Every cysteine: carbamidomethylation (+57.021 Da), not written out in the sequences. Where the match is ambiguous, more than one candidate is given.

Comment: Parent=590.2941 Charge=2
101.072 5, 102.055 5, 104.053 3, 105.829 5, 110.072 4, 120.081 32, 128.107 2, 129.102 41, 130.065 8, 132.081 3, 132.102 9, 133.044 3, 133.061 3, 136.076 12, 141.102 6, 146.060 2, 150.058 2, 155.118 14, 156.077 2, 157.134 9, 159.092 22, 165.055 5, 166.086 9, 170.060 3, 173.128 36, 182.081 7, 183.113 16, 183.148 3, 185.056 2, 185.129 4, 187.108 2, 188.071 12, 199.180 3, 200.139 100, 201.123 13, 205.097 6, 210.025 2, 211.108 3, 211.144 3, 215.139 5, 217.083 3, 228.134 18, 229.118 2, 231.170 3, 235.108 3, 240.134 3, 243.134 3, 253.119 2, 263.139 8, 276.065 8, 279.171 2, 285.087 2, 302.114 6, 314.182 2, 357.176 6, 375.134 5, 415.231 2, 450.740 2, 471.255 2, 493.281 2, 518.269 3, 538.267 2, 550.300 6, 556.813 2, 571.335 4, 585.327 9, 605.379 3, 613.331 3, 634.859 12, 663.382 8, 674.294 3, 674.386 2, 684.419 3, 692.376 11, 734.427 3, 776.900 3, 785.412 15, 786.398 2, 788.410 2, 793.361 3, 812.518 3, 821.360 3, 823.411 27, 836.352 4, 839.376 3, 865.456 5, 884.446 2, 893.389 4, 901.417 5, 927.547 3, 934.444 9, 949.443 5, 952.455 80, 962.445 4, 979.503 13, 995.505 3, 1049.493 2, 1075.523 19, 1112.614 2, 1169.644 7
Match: NIECLRDFL
Posterior probability: 0.99
Close rivals: -
PTMs: only the fixed ones
Theoretical neutral mass: 1178.5754 Da
Precursor mass error: -1.5 ppm
Share of listed intensity explained: 38%
Bond coverage: 7 of 8
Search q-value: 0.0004
Protein's organism: Homo sapiens
Measured neutral mass: 1178.574 Da
Stretches of unproven order: N1-I2
Fragment annotation:
  102.06 E immonium
  120.08 F immonium
  132.10 y1
  133.04 C(cam) immonium
  200.14 a2
  211.11 b2-NH3
  228.13 b2
  279.17 y2
  357.18 b3
  550.30 y4
  663.38 y5
  786.40 b6
  823.41 y6
  901.42 b7
  934.44 y7-H2O
  952.46 y7

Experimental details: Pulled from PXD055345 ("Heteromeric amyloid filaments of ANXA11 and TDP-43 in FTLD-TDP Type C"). Origin (species): Homo sapiens. Conditions of this sample: material: prefrontal cortex, sarkosyl-insoluble filament extract; clinical group: FTLD-TDP type C; extract: sarkosyl-insoluble, chymotrypsin digest; fraction: 3. Protease: chymotrypsin. Spectra were acquired by HCD fragmentation; the instrument was Q Exactive Plus.